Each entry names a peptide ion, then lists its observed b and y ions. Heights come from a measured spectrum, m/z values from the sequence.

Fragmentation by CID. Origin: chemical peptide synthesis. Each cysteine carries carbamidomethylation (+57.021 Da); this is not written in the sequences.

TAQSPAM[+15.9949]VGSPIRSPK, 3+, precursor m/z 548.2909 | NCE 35
166.102 1 y3++
173.092 11 b2+
244.153 1 y4++
244.166 1 y2+
301.151 4 b3+
331.198 1 y3+
349.221 1 y6++
388.183 6 b4+
392.737 1 y7++
421.248 3 y8++
470.782 2 y9++
485.235 100 b5+
487.299 1 y4+
544.300 1 y10++
556.273 1 b6+
579.819 2 y11++
600.383 1 y5+
628.345 36 y12++
656.838 1 b13++
671.861 80 y13++
697.436 1 y6+
748.880 1 b15++
771.409 5 y15++
784.468 1 y7+
802.376 1 b8+
841.489 1 y8+
859.398 1 b9+
940.557 1 y9+
946.430 1 b10+

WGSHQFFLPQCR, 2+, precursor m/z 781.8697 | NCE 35
244.108 1 b2+
331.140 1 b3+
335.150 3 y2+
372.167 1 b6++
463.208 2 y3+
468.199 7 b4+
484.245 1 y7++
502.243 1 b8++
548.274 1 y8++
560.261 100 y4+
596.258 17 b5+
616.803 30 y9++
660.319 10 y10++
673.345 37 y5+
688.830 5 y11++
743.326 19 b6+
820.413 34 y6+
890.394 19 b7+
967.482 50 y7+
1003.478 62 b8+
1095.540 27 y8+
1100.531 1 b9+
1228.590 3 b10+
1232.599 2 y9+
1319.631 1 y10+
1376.653 1 y11+
1388.620 2 b11+

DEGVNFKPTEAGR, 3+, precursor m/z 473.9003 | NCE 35
152.092 1 y3++
175.119 6 y1+
232.140 1 y2+
245.077 17 b2+
267.138 1 y5++
302.098 6 b3+
303.178 4 y3+
315.664 7 y6++
379.711 6 y7++
395.690 2 b7++
401.167 10 b4+
432.220 2 y4+
444.217 7 b8++
453.246 9 y8++
494.740 1 b9++
510.267 32 y9++
515.210 1 b5+
533.268 1 y5+
559.262 1 b10++
559.801 7 y10++
588.312 100 y11++
594.780 2 b11++
623.291 1 b12++
630.321 6 y6+
652.833 2 y12++
662.278 4 b6+
758.416 1 y7+
790.373 1 b7+
887.426 1 b8+
1019.527 1 y9+
1117.516 1 b10+

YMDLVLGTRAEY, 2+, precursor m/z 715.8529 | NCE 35
295.111 4 b2+
311.124 3 y2+
382.161 4 y3+
405.211 1 y7++
410.138 15 b3+
454.745 1 y8++
511.287 2 y9++
523.222 12 b4+
525.276 8 b9++
538.262 17 y4+
560.795 10 b10++
568.801 4 y10++
622.291 35 b5+
625.316 100 b11++
634.321 1 y11++
639.310 15 y5+
696.331 77 y6+
735.375 29 b6+
792.396 10 b7+
809.415 71 y7+
893.444 7 b8+
908.484 19 y8+
1021.568 4 y9+
1049.545 20 b9+
1120.582 24 b10+
1136.595 12 y10+
1249.625 13 b11+
1267.635 1 y11+

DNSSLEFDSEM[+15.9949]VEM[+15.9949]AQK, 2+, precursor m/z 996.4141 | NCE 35
317.109 1 b3+
346.208 14 y3+
404.141 2 b4+
493.244 30 y4+
499.220 12 y8++
517.225 7 b5+
600.250 2 y10++
622.286 56 y5+
646.268 23 b6+
673.784 1 y11++
721.355 24 y6+
738.305 3 y12++
793.336 16 b7+
838.363 16 y14++
868.390 35 y7+
881.879 26 y15++
908.363 27 b8+
938.901 7 y16++
997.433 1 y8+
1084.465 55 y9+
1124.438 11 b10+
1199.492 85 y10+
1271.473 13 b11+
1346.560 100 y11+
1370.542 29 b12+
1475.603 55 y12+
1499.584 22 b13+
1588.687 10 y13+
1646.620 20 b14+
1675.719 3 y14+
1717.657 8 b15+
1762.751 1 y15+
1845.715 27 b16+

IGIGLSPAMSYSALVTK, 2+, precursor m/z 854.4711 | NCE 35
248.160 1 y2+
284.197 1 b3+
341.218 7 b4+
347.229 2 y3+
454.302 5 b5+
460.313 2 y4+
500.263 1 y9++
531.350 2 y5+
541.334 5 b6+
584.308 5 y11++
618.382 4 y6+
627.824 3 y12++
638.387 1 b7+
684.366 1 y13++
709.424 2 b8+
712.876 2 y14++
769.418 10 y15++
781.445 6 y7+
797.929 4 y16++
840.465 3 b9+
868.477 10 y8+
927.497 1 b10+
999.518 7 y9+
1070.555 4 y10+
1090.560 1 b11+
1167.608 100 y11+
1177.592 1 b12+
1248.629 2 b13+
1254.640 52 y12+
1361.713 2 b14+
1367.724 5 y13+
1424.745 7 y14+
1460.782 3 b15+
1537.829 1 y15+
1561.829 1 b16+
1594.851 1 y16+

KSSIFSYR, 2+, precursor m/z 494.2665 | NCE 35
175.119 2 y1+
216.134 4 b2+
286.645 1 y4++
303.166 1 b3+
338.182 2 y2+
343.187 1 y5++
386.703 1 y6++
407.211 1 b7++
416.250 3 b4+
425.214 9 y3+
430.219 1 y7++
563.319 1 b5+
572.283 31 y4+
650.351 1 b6+
685.367 11 y5+
772.399 43 y6+
813.414 2 b7+
859.431 100 y7+

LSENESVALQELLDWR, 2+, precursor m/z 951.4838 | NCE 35
330.166 1 b3+
361.198 42 y2+
444.209 1 b4+
476.225 26 y3+
572.311 1 y9++
573.251 5 b5+
589.309 21 y4+
621.846 1 y10++
660.284 2 b6+
665.362 1 y11++
702.393 20 y5+
729.883 1 y12++
759.352 11 b7+
786.904 1 y13++
830.389 8 b8+
831.436 37 y6+
851.426 2 y14++
894.942 2 y15++
943.473 5 b9+
959.495 26 y7+
1071.532 9 b10+
1072.579 47 y8+
1143.616 100 y9+
1200.574 8 b11+
1242.684 18 y10+
1313.658 10 b12+
1329.716 23 y11+
1426.742 13 b13+
1458.759 4 y12+
1541.769 16 b14+
1572.802 2 y13+
1701.844 1 y14+
1727.849 5 b15+
1788.876 1 y15+

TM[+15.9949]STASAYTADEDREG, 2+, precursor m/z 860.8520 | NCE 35
249.090 3 b2+
336.122 5 b3+
361.183 12 y3+
437.170 7 b4+
476.210 17 y4+
508.207 7 b5+
528.217 1 y9++
595.239 10 b6+
605.253 28 y5+
607.252 3 y11++
642.771 3 y12++
666.276 12 b7+
693.294 2 y13++
720.279 62 y6+
736.810 4 y14++
758.815 18 b14++
791.317 54 y7+
810.328 15 y15++
823.336 35 b15++
829.340 93 b8+
892.364 90 y8+
930.387 5 b9+
1001.424 10 b10+
1055.428 100 y9+
1116.451 12 b11+
1126.465 52 y10+
1213.497 81 y11+
1245.494 5 b12+
1284.534 25 y12+
1360.521 8 b13+
1385.582 17 y13+
1472.614 50 y14+
1516.622 1 b14+

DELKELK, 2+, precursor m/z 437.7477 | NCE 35
147.113 13 y1+
245.077 32 b2+
259.171 1 y4++
260.197 100 y2+
308.153 1 b5++
315.713 23 y5++
358.161 13 b3+
380.234 32 y6++
389.239 10 y3+
486.256 19 b4+
517.334 24 y4+
615.298 98 b5+
630.419 58 y5+
728.383 17 b6+
759.461 1 y6+